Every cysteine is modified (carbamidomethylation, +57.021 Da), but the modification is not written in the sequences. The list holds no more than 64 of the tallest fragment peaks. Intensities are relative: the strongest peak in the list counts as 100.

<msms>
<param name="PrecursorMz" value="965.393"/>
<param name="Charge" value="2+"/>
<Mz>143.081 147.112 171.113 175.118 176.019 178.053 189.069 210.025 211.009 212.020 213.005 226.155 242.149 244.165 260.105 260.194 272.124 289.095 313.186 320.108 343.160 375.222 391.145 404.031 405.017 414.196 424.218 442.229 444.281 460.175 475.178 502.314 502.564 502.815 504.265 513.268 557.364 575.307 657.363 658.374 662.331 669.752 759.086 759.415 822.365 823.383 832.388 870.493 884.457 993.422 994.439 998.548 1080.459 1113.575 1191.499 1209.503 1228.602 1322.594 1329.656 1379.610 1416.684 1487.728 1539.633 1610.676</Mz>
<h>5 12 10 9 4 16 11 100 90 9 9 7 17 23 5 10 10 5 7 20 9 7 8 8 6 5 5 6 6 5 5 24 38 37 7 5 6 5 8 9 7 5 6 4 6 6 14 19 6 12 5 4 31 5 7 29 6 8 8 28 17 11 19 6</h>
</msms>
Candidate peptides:
  MGMACGLESGNCSAEDLK (prob. 0.99)
Modifications: only the fixed ones; Molecular formula: C74H124N22O30S4; Explained intensity: 29%; Bonds covered: 15 of 17; Source protein: Transcription factor Dp-1 (Tfdp1, Q08639); Residues: 303-320; Species: Mus musculus; Observed mass: 1928.771 Da
Marked peaks: 147.112 y1, 189.069 b2, 260.105 int GMA, 260.194 y2, 289.095 int ACG, 320.108 b3, 375.222 y3, 391.145 b4, 504.265 y4, 575.307 y5, 662.331 y6, 822.365 y7, 993.422 y9, 994.439 y9 13C, 1080.459 y10, 1191.499 y11-H2O, 1209.503 y11, 1322.594 y12, 1379.610 y13, 1539.633 y14, 1610.676 y15

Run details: Sample organism: Mus musculus. Experimental condition: strain: E14TG2a embryonic stem cells; material: nuclear extract; genotype: 3xHA-E2F6 expressing; treatment: anti-HA immunoprecipitation. Measured on Q Exactive Plus.